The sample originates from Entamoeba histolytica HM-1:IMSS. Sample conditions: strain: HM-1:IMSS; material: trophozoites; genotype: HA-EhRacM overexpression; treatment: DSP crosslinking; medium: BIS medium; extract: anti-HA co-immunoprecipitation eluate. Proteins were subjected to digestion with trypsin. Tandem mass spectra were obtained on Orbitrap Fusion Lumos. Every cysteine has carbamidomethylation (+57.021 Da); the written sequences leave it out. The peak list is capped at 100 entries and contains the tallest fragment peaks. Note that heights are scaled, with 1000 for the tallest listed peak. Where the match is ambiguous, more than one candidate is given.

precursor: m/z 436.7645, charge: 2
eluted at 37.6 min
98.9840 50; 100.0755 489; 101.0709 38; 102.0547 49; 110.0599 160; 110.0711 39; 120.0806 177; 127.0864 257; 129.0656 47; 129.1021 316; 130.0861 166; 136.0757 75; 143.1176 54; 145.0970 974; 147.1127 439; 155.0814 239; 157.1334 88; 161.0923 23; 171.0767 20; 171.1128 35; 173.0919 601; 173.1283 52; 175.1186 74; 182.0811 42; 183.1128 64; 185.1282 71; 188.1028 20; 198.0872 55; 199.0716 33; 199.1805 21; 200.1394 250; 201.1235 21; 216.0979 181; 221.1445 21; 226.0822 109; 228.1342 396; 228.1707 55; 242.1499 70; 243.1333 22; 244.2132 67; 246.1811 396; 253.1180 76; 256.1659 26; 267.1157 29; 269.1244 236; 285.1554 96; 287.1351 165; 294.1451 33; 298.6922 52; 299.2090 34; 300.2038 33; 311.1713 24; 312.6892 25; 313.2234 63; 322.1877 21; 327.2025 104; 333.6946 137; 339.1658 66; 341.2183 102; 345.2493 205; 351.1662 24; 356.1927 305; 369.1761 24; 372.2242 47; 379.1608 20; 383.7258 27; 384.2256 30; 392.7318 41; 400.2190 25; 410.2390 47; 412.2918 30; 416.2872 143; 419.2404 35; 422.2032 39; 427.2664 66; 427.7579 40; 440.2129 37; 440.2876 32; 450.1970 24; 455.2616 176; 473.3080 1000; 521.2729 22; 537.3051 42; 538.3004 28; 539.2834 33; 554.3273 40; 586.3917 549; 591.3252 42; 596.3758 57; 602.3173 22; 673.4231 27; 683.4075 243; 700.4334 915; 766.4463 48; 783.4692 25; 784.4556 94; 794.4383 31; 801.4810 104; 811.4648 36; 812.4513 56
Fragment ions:
y1 147.11
y2 246.18
y3 345.25
y4 416.29
y5 473.31
y6 586.39
y7 700.43
y8 801.48
b2 173.09
b3 287.14
b4 400.22
y1-H2O 129.10
y1-NH3 130.09
y2-H2O 228.17
y7-NH3 683.41
y8-H2O 783.47
y8-NH3 784.46
y8-NH3 2+ 392.73
b2-H2O 155.08
b3-H2O 269.12
b5-NH3 440.21
a2 145.10
a4 372.22
p-H2O 2+ 427.76
int. GA-CO 101.07
int. GA 129.07
int. LG-CO 143.12
int. LG 171.11
int. TN-CO 188.10
int. TN-H2O 198.09
int. NL-CO 200.14
int. TN 216.10
int. NL 228.13
int. LGA 242.15
int. NLG 285.16
int. GAVV 327.20
int. LGAV 341.22
int. NLGA 356.19
Interpretation: ATNLGAVVK (very high)
Formula: C38H69N11O12
Theoretical neutral mass: 871.5127 Da
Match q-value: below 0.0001
Species: Entamoeba histolytica
Residues whose order the peaks leave open: none